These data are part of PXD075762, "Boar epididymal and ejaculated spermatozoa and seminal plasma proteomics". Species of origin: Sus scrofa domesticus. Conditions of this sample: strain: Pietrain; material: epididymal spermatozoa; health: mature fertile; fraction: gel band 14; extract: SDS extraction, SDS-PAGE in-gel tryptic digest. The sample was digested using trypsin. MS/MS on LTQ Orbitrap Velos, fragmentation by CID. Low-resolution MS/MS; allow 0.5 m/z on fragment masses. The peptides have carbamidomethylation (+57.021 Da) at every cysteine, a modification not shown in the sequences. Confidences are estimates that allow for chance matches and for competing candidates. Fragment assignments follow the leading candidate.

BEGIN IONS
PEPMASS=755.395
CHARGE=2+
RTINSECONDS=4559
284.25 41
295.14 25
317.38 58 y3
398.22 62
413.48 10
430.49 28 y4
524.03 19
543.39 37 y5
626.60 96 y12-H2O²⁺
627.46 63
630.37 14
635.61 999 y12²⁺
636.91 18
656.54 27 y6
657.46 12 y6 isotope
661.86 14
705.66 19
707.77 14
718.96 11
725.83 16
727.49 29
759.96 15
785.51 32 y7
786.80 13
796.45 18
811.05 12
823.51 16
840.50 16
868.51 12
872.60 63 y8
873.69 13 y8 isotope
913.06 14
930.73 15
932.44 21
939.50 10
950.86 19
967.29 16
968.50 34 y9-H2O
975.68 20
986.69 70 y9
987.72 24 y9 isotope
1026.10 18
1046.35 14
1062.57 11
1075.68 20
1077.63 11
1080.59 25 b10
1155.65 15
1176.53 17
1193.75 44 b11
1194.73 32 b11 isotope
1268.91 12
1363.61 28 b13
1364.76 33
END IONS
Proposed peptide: (pyro)-QEPGENSEILLGLK
Estimated confidence: 0.99
Modifications: cyclisation to pyroglutamate on the N-terminus
Elemental formula: C66H108N16O24
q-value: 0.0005
Source protein: Epididymal secretory glutathione peroxidase (GPX5, O18994)
Location: 105-118
Residues the ladder does not order: Q1-E2, P3-E5, G12-L13